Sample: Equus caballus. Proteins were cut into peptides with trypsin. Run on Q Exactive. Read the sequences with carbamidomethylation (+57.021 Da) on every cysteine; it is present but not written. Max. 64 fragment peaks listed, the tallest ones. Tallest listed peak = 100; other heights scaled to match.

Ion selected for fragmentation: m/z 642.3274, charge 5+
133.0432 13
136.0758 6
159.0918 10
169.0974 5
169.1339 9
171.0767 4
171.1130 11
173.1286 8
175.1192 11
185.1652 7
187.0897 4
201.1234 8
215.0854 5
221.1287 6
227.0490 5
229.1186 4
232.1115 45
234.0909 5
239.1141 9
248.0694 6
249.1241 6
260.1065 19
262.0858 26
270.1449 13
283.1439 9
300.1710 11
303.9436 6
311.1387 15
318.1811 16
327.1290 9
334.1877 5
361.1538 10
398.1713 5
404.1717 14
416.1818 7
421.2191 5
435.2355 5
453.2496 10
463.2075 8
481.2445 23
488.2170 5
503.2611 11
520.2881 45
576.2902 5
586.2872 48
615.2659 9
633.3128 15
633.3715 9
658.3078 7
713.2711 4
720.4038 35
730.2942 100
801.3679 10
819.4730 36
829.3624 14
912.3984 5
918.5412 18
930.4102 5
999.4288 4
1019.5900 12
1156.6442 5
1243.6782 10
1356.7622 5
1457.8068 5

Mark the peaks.
175.1192: y1
520.2881: y4
633.3715: y5
720.4038: y6
819.4730: y7
918.5412: y8
1019.5900: y9
1156.6442: y10
1243.6782: y11
1356.7622: y12
1457.8068: y13
248.0694: b2
404.1717: b3
615.2659: b5
730.2942: b6
829.3624: b7
930.4102: b8
503.2611: y4-NH3
713.2711: b6-NH3
912.3984: b8-H2O
801.3679: a7
173.1286: int. VT-CO
201.1234: int. VT
221.1287: int. TF-CO
229.1186: int. LD
232.1115: int. CV-CO
234.0909: int. TC-CO
239.1141: int. HT
249.1241: int. TF
260.1065: int. CV
262.0858: int. TC
327.1290: int. PND
334.1877: int. PVH
361.1538: int. VTC
435.2355: int. PVHT
488.2170: int. CVLD
133.0432: immonium C(cam)

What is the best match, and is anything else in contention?
- SCRPNDVTCVLDPVHTISHTVVSLPTFR	secure, 99%